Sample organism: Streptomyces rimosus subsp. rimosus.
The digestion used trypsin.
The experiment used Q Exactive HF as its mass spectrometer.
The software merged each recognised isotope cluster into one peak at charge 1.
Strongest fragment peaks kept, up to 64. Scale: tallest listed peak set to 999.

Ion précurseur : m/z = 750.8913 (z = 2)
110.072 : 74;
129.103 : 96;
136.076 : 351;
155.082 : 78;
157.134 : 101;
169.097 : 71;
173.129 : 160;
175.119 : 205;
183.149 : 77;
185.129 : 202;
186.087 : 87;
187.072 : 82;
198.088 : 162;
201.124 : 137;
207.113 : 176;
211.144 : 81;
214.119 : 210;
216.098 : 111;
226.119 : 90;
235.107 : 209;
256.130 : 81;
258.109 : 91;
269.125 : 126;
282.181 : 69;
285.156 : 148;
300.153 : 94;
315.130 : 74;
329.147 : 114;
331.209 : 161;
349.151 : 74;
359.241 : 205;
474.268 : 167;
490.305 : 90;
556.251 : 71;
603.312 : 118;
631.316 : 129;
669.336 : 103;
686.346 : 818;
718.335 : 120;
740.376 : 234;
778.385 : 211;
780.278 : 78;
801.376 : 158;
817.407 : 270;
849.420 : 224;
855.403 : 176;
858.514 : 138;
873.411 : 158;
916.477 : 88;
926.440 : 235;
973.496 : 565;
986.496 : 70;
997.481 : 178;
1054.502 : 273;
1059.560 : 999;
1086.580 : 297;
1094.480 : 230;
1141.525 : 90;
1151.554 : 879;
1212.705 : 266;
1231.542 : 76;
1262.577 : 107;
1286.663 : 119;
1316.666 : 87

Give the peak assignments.
175.119 y1 +R, 331.209 y3 +GV, 631.316 y6 +GQD, 778.385 y7 +F, 849.420 y8 +A, 1059.560 y10 +PL, 1316.666 y13 +AGE, 185.129 b2 +IA, 157.134 a2

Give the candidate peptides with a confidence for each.
* IAAGEPLAFGQDGVR | 95%
Likely interfering peptide: VNAELGVVDEDIAR (2+), giving 214.119 b2, 285.156 b3, 359.241 y3, 474.268 y4, 603.312 y5, 718.335 y6, 817.407 y7, 916.477 y8, 973.496 y9, 1086.580 y10, 1286.663 y12